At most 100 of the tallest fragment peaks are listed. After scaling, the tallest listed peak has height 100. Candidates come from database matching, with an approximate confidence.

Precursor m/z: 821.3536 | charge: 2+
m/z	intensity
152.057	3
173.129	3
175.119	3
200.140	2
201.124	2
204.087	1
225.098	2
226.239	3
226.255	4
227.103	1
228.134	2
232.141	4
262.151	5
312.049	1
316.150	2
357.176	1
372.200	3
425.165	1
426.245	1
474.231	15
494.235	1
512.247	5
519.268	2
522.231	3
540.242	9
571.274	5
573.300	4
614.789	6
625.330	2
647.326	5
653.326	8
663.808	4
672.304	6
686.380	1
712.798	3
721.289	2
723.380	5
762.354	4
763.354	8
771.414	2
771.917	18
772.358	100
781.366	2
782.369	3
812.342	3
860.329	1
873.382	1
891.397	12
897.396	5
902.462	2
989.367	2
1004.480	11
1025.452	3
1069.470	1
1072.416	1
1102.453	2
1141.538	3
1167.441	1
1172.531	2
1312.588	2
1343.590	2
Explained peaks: a2 (173.129) | y1 (175.119) | b2 (201.124) | SH internal (225.098) | y2 (232.141) | b3 (316.150) | y4-H3PO4 (372.200) | a5 (512.247) | y5-H3PO4 (519.268) | b5-H2O (522.231) | b5 (540.242) | y10-H3PO4(2+) (571.274) | y11-H3PO4(2+) (614.789) | a6 (625.330) | y6-H3PO4 (647.326) | b6 (653.326) | y12-H3PO4(2+) (672.304) | y12(2+) (721.289) | y7-H3PO4 (762.354) | p-H3PO4(2+) (772.358) | b7 (782.369) | p-H2O(2+) (812.342) | y7 (860.329) | y8-H3PO4 (891.397) | b8 (897.396) | y8 (989.367) | y9-H3PO4 (1004.480) | b9 (1025.452) | y9 (1102.453) | y10-H3PO4 (1141.538) | b10 (1172.531) | b12-H3PO4 (1312.588) | y12-H3PO4 (1343.590)
First choice: SLDSHIEDQFAS[Phospho]GR
Chance of being right: 0.99
Chemical formula: C65H101N20O28P
Calculated mass: 1640.6832 Da
Mass error: +5.8 ppm
Intensity explained: 70%
Bonds covered: 10 of 13
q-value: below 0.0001
Precursor neutral mass: 1640.693 Da
Stretches of unproven order: S1-L2, S4-H5, A11-S12

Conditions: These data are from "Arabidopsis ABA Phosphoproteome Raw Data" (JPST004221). The sample analysed here came from Arabidopsis thaliana. Sample conditions: strain: Col-0; genotype: wild type; material: shoot; treatment: abscisic acid (ABA); dose: 50 µM; time: 90 min; extract: phosphopeptide enrichment (HAMMOC). The proteins were cleaved with trypsin. These are HCD spectra acquired on Q Exactive.